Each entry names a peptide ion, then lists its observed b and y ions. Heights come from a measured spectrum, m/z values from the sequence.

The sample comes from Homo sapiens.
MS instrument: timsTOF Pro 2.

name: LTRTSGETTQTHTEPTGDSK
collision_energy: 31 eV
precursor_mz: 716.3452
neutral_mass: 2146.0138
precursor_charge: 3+
peak_mz: [588.796,733.336,745.384,957.445,1075.538,1414.692]
y: [659,536,529,999,157,287]
assignment: ["b11^2","y7","b7","b18^2","b10","b13"]

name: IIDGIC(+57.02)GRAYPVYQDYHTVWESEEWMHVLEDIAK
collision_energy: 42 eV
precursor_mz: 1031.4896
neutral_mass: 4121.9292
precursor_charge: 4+
peak_mz: [528.281,608.811,672.339,688.388,787.456,793.880,858.401,885.461,924.515,1055.555,1119.562,1204.578,1241.635,1315.683]
y: [863,517,999,601,847,796,863,533,770,432,474,728,737,347]
assignment: ["y9^2","b11^2","b6","y6","y7","y13^2","y14^2","b8","y8","y9","b10","b20^2","y10","b12"]

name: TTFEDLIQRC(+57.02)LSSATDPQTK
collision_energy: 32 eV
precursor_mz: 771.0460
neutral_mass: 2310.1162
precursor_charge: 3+
peak_mz: [350.171,376.219,467.727,473.272,479.214,552.788,588.299,594.241,632.803,682.335,689.345,689.346,707.325,732.861,746.365,760.384,802.907,811.896,820.409,847.416,916.962,919.933,934.448,981.483,1032.489,1047.532,1055.018,1083.013,1104.568]
y: [740,275,291,999,360,624,328,544,904,481,756,238,380,534,507,481,391,518,48,428,592,349,534,412,375,48,772,565,222]
assignment: ["b3","y3","y9^2","y4","b4","b9^2","y5","b5","b10^2","y12^2","b11^2","y6","b6","b12^2","y13^2","y7","y14^2","b14^2","b7","y8","y16^2","b16^2","y9","y17^2","b18^2","y10","y18^2","b19^2","b9"]

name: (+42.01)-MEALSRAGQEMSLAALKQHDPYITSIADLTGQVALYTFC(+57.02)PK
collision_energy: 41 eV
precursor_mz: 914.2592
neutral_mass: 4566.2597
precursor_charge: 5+
peak_mz: [244.166,401.200,404.196,551.265,652.312,667.297,692.850,759.358,815.376,851.419,858.414,915.466,928.460,979.495,986.472,999.497,1098.565,1105.538,1115.515,1226.624,1283.645,1369.678,1384.693,1478.239]
y: [595,685,500,522,354,612,696,870,977,999,466,651,690,432,348,573,275,298,500,135,123,298,275,471]
assignment: ["y2","b7^2","y3","y4","y5","b12^2","y12^2","b14^2","y6","b16^2","b8","b17^2","y7","b18^2","b9","y8","y9","b20^2","b10","y10","y11","y24^2","y12","b27^2"]

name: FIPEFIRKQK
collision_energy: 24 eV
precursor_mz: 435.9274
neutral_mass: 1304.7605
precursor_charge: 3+
peak_mz: [474.785,487.255,523.311,672.452,819.520,948.562]
y: [400,182,999,256,138,282]
assignment: ["y7^2","b4","y8^2","y5","y6","y7"]

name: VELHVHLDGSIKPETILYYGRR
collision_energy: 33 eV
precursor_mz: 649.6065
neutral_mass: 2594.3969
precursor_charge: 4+
peak_mz: [229.118,388.242,472.253,479.261,521.296,551.305,585.817,600.822,634.343,698.391,714.368,715.389,754.933,798.449,827.452,828.441,828.473,884.473,884.983,941.015,941.525,943.500,1200.637,1328.732]
y: [619,500,689,450,275,430,55,604,739,495,490,420,475,430,784,615,460,914,999,400,500,250,230,250]
assignment: ["b2","y3","b8^2","b4","y8^2","y4","y9^2","b11^2","y10^2","y11^2","y5","b6","y12^2","y13^2","y6","b15^2","b7","y15^2","b16^2","y16^2","b17^2","b8","b11","b12"]

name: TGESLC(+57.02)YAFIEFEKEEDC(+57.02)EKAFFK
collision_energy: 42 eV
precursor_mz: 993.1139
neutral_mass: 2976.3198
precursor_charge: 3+
peak_mz: [288.119,294.181,375.151,488.235,640.382,648.266,882.366,929.455,974.953,1165.538,1173.525,1245.553,1345.611]
y: [672,740,551,715,999,586,784,680,801,551,431,413,267]
assignment: ["b3","y2","b4","b5","y5","b6","b8","y7","y15^2","y18^2","y9","y19^2","y21^2"]